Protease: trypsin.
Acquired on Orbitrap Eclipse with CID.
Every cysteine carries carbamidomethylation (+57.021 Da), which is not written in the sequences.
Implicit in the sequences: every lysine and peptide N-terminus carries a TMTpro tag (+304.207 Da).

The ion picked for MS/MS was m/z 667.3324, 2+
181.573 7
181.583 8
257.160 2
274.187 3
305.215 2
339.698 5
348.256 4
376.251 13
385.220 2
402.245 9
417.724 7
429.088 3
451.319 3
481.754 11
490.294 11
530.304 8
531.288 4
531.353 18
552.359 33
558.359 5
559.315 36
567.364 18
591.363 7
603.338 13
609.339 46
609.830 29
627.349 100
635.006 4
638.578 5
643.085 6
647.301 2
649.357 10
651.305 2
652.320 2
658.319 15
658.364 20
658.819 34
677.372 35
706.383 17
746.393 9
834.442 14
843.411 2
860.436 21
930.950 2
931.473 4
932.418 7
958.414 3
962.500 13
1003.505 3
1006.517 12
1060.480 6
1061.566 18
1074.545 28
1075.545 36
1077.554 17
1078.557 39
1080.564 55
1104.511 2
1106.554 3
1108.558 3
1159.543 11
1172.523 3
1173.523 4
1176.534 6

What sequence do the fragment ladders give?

Given a precursor m/z of 667.3324 and a charge of 2+, the neutral mass equals 1332.650 Da.

y ladder (C-terminus first), start = water + proton (19.018):
y2 274.187: +255.169 = a gap that fits R + V (order open)
y3 402.245: +128.058 = Q
y4 530.304: +128.059 = Q
y5 677.372: +147.068 = F
y ion 958.414: +281.042 = a gap that this step does not resolve
Subtracting the last y ion from MH+: 375.24 = A with the terminal +304.21

b ions in order from the N-terminus, measured from a proton (1.007):
b1 376.251: +375.244 = A with the terminal +304.21
b2 490.294: +114.043 = N
b ion 932.418: +442.124 = a gap that this step does not resolve
b ion 1060.480: +128.062 = Q
b ion 1159.543: +99.063 = V
What is left from the last b ion to MH+ less water: 156.10 = R

Given the precursor mass, the b ion at 490.294 and the y ion at 677.372 break bonds that are 167.00 apart: S(+79.97)

Matched peptide: ANS(+79.97)FQQVR. Calculated mass: 1332.651 Da.

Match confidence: very strong
Peak annotations: y2+ at 274.187, y3+ at 402.245, y4+ at 530.304, y5+ at 677.372, y7+ at 958.414, b1+ at 376.251, b2+ at 490.294, b5+ at 932.418, b6+ at 1060.480, b7+ at 1159.543, y2-NH3+ at 257.160, y3-NH3+ at 385.220, y6-H3PO4+ at 746.393, y7-H3PO4+ at 860.436, b3-H3PO4+ at 559.315, b4-H3PO4+ at 706.383, b5-H3PO4+ at 834.442, b6-H3PO4+ at 962.500, b7-H3PO4+ at 1061.566, a1+ at 348.256, prec-NH3++ at 658.819, cleaved tag at 305.215